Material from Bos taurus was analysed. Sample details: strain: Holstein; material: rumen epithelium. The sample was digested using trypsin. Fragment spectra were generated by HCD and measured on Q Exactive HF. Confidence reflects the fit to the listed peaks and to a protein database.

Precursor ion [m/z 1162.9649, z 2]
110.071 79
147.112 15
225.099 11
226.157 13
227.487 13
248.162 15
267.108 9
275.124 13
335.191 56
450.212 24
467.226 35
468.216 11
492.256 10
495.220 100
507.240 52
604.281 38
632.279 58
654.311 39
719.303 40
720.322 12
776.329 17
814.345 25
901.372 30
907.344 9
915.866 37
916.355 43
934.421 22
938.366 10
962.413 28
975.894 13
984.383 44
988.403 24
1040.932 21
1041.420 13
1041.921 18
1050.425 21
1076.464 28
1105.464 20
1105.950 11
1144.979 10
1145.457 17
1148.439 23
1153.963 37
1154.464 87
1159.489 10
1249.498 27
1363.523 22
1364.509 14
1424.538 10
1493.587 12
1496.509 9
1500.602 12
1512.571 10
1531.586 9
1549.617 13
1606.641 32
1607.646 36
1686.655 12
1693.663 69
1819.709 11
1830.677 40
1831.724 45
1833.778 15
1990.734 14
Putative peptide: DELHHSGWNTC(+57.02)SSC(+57.02)FGDSTK
Certainty: 99%
Error: -3.0 ppm
Matched intensity: 78%
Bonds covered: 19 of 19
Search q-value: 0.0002
From protein: Methanethiol oxidase (SELENBP1, Q2KJ32)
Protein positions: 70-89
Order not shown by the fragments: none
Identified fragments:
mz,ion
495.22,b4
1154.46,precursor-NH3++
110.07,immonium H
1693.66,y15
632.28,b5
335.19,y3
507.24,y5
984.38,y17++
719.30,b6
654.31,y6
604.28,a5
915.87,y16++
1153.96,precursor-H2O++
1607.65,y14 13C
467.23,a4
1606.64,y14
901.37,y8
1076.46,b9
962.41,b8
1249.50,y11
814.35,y7
988.40,y9
450.21,y4
1148.44,y10
1363.52,y12
934.42,a8
1040.93,y18++
1105.46,y19++
776.33,b7
248.16,y2
147.11,y1
1990.73,b17
1549.62,y13
975.89,y17-NH3++
275.12,internal HH
1493.59,b13-H2O
225.10,internal HS
1424.54,b12
1159.49,b10-H2O
938.37,b16++
1531.59,y13-H2O
907.34,y16-NH3++